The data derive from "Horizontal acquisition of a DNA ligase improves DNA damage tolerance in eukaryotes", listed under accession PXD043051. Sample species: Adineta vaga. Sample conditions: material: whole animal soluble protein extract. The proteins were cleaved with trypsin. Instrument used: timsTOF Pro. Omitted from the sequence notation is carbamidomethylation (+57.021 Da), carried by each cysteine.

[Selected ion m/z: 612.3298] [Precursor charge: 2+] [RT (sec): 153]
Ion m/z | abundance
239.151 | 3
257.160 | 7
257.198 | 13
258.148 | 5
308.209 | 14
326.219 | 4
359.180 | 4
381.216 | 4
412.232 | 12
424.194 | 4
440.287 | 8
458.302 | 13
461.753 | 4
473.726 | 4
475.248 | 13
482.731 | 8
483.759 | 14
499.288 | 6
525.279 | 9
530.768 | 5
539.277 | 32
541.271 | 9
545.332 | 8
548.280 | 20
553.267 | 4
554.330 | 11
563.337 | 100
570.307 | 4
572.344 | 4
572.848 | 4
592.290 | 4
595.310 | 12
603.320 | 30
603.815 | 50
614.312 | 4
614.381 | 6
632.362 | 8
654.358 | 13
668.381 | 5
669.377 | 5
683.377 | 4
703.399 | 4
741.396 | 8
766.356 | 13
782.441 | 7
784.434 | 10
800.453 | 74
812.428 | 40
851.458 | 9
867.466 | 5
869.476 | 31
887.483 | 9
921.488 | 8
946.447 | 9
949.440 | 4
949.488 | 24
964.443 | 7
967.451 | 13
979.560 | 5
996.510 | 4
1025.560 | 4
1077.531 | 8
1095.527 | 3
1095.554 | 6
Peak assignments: 570.307 y(5) | 683.377 y(6) | 996.510 y(9) | 412.232 b(4) | 541.271 b(5) | 654.358 b(6) | 741.396 b(7) | 812.428 b(8) | 949.488 b(9) | 475.248 b(9)(2+) | 1077.531 b(10) | 539.277 b(10)(2+) | 257.160 y(2)-H2O | 258.148 y(2)-NH3 | 553.267 y(5)-NH3 | 525.279 y(10)-H2O(2+) | 530.768 b(10)-NH3(2+) | 784.434 a(8) | 921.488 a(9) | 603.320 p-H2O(2+) | 603.815 p-NH3(2+) | 424.194 internal SAHQ
Ranking: {"RAPSELSAHQK": 0.99}
Mods: none
Calculated mass: 1222.6418 Da
Precursor error: +2.6 ppm
Share of listed intensity explained: 38%
Bonds covered: 8 of 10